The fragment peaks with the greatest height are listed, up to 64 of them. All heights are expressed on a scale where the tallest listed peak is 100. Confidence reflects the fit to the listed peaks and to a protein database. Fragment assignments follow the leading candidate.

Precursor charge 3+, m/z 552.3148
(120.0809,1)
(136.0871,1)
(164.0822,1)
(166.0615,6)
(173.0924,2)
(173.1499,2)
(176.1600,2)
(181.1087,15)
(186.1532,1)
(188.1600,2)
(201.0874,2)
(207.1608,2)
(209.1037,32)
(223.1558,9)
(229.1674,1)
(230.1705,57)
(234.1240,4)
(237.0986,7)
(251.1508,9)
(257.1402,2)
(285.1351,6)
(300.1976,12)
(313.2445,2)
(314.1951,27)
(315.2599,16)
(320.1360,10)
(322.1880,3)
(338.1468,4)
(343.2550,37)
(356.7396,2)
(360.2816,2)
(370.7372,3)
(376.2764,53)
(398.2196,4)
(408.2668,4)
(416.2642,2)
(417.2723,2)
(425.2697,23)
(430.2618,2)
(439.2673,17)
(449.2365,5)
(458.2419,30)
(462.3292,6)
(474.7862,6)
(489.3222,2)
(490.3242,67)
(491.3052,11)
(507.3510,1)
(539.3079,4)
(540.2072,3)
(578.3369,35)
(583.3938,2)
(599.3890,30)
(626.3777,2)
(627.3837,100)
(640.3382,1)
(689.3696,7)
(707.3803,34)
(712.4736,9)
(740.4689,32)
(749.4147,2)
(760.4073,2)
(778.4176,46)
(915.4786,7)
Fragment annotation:
  376.28 y1
  491.31 y2
  578.34 y3
  707.38 y4
  778.42 y5
  915.48 y6
  458.24 y6++
  343.26 b1
  490.32 b2
  627.38 b3
  314.20 b3++
  740.47 b4
  370.74 b4++
  439.27 b5++
  474.79 b6++
  539.31 b7++
  640.34 b9++
  689.37 y4-H2O
  760.41 y5-H2O
  449.24 y6-H2O++
  430.26 b5-H2O++
  315.26 a1
  462.33 a2
  599.39 a3
  712.47 a4
  173.09 internal-AE-CO
  181.11 internal-HA-CO
  201.09 internal-AE
  209.10 internal-HA
  223.16 internal-HI-CO
  251.15 internal-HI
  257.14 internal-FH-CO
  285.14 internal-FH
  320.14 internal-HAE-H2O
  322.19 internal-IHA
  338.15 internal-HAE
  398.22 internal-FHI
  120.08 imm F
  230.17 tag ion
Best match: [+229.1629]-IFHIHAESDK[+229.1629]
Confidence: very high
Modified residues: a TMT 6/10/11-plex tag on the N-terminus and a TMT 6/10/11-plex tag on K10
Theoretical neutral mass: 1653.9244 Da
Precursor error: -1.1 ppm
Bond coverage: 9 of 9
Protein: MICOS complex subunit Mic60 (Mitofilin, P91928)
Position in protein: 456-465
Taxon: Drosophila melanogaster
Precursor neutral mass: 1653.923 Da
Stretches of unproven order: none

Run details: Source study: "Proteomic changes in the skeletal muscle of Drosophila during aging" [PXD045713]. The sample was obtained from Drosophila melanogaster. Conditions of this sample: run type: fraction series; strain: w1118; material: thorax (skeletal muscle), male; mixed conditions: age 1 week and 8 weeks; fraction: 3. Peptides were generated by digestion with trypsin. Mass spectrometer: Orbitrap Fusion. Fragmentation method: HCD.